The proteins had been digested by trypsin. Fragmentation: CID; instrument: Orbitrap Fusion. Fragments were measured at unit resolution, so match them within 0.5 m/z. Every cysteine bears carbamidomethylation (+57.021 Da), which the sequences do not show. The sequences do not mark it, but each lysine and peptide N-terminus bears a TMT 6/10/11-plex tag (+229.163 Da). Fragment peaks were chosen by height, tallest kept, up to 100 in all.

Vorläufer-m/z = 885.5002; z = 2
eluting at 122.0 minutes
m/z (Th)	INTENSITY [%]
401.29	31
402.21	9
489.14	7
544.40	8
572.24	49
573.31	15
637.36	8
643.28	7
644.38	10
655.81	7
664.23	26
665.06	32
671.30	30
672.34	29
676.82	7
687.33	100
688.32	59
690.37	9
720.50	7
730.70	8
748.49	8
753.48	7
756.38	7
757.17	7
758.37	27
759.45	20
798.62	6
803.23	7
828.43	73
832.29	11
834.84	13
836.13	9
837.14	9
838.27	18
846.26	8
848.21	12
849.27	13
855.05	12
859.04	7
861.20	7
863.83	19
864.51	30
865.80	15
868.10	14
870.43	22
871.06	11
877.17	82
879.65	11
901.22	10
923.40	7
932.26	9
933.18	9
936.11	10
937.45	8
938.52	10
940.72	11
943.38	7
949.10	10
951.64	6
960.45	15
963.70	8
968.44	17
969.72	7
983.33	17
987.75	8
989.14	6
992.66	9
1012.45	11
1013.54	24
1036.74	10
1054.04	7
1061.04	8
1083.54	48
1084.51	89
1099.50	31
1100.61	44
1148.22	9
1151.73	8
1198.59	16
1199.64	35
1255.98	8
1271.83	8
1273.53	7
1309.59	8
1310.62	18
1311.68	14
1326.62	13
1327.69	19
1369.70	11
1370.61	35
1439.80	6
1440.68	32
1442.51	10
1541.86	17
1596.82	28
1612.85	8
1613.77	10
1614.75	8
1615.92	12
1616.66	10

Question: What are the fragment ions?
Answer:
401.29,y3 +LIR
573.31,y5 +GD
687.33,y6 +N
1012.45,y9 +PLD
1099.50,y10 +S
1198.59,y11 +V
1326.62,y12 +Q
1439.80,y13 +L
720.50,y13^2
572.24,b3 +TLQ
671.30,b4 +V
758.37,b5 +S
968.44,b7 +PL
1083.54,b8 +D
1369.70,b11 +NGD
1309.59,y12-NH3
951.64,b7-NH3
544.40,a3
643.28,a4
402.21,y3 13C
688.32,y6 13C

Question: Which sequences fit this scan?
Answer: TLQVSPLDNGDLIR (99%)

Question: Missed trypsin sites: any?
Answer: It has none.

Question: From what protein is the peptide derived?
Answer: Tyrosine-protein phosphatase non-receptor type 6 (PTPN6, P29350), residues 394 to 407.